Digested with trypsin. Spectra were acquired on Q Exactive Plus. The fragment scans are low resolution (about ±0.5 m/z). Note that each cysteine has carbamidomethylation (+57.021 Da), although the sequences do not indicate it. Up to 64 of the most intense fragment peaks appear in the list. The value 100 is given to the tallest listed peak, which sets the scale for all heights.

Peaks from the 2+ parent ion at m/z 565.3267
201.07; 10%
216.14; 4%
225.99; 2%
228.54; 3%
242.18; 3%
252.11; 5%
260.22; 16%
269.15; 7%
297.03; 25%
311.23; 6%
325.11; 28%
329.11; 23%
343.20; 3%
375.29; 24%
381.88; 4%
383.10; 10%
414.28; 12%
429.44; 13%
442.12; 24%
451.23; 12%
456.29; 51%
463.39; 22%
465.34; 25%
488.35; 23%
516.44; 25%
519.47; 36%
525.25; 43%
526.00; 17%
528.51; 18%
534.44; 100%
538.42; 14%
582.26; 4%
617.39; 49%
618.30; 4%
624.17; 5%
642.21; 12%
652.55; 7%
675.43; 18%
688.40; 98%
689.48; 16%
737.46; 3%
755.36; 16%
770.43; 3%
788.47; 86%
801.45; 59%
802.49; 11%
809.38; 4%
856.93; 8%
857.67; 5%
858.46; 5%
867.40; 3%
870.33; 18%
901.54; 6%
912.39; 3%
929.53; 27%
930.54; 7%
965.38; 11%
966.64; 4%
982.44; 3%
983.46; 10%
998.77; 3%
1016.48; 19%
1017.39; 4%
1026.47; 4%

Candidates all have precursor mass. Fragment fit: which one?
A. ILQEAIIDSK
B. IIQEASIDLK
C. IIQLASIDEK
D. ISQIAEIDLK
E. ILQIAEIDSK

D, i.e. ISQIAEIDLK. Matched b and y ions by option: 2 for A, 8 for B, 2 for C, 16 for D and 2 for E.

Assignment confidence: 0.99
Fragment ions: 688.40 (y6) | 801.45 (y7) | 456.29 (y8-H2O++) | 617.39 (y5) | 929.53 (y8) | 465.34 (y8++) | 375.29 (y3) | 442.12 (b4) | 488.35 (y4) | 329.11 (b3) | 1016.48 (y9) | 870.33 (b8) | 260.22 (y2) | 689.48 (y6 isotope) | 755.36 (b7) | 414.28 (a4) | 642.21 (b6) | 802.49 (y7 isotope) | 983.46 (b9) | 201.07 (b2) | 930.54 (y8 isotope) | 311.23 (b3-H2O) | 966.64 (b9-NH3) | 1017.39 (y9 isotope) | 618.30 (y5 isotope) | 737.46 (b7-H2O) | 242.18 (y2-H2O)